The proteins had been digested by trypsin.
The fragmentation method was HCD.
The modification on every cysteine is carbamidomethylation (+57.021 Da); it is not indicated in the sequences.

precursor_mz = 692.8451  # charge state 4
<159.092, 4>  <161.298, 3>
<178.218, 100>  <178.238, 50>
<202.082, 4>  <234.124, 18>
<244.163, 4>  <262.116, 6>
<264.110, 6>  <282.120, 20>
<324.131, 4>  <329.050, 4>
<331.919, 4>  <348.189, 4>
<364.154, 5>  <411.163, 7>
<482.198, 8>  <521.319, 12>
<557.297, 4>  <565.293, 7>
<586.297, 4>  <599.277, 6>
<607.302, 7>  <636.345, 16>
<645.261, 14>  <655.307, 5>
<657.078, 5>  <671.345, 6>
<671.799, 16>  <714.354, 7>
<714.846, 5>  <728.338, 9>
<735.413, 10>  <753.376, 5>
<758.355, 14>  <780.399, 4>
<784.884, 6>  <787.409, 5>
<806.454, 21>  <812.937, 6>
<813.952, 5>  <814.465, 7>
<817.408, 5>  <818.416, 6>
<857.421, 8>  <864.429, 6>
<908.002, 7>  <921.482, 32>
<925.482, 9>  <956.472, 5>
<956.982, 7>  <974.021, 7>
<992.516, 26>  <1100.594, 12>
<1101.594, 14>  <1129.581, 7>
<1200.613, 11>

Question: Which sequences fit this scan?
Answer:
  SGHEAYIVSHNM(+15.99)LLAHADAVDAFRK - 99%

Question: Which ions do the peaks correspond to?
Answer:
521.319: y4
636.345: y5 +D
735.413: y6 +V
806.454: y7 +A
921.482: y8 +D
992.516: y9 +A
1129.581: y10 +H
565.293: y10²⁺
1200.613: y11 +A
787.409: y14²⁺ +M(+15.99)LL
956.472: y17²⁺ +SHN
282.120: b3 +SGH
411.163: b4 +E
482.198: b5 +A
645.261: b6 +Y
758.355: b7 +I
857.421: b8 +V
671.799: b12²⁺
728.338: b13²⁺ +L
784.884: b14²⁺ +L
264.110: b3-H2O
324.131: int GHE
348.189: int AYI
364.154: int EAY
956.982: y17²⁺ 13C

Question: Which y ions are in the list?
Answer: y4, y5, y6, y7, y8, y9, y10, y11, y14 and y17.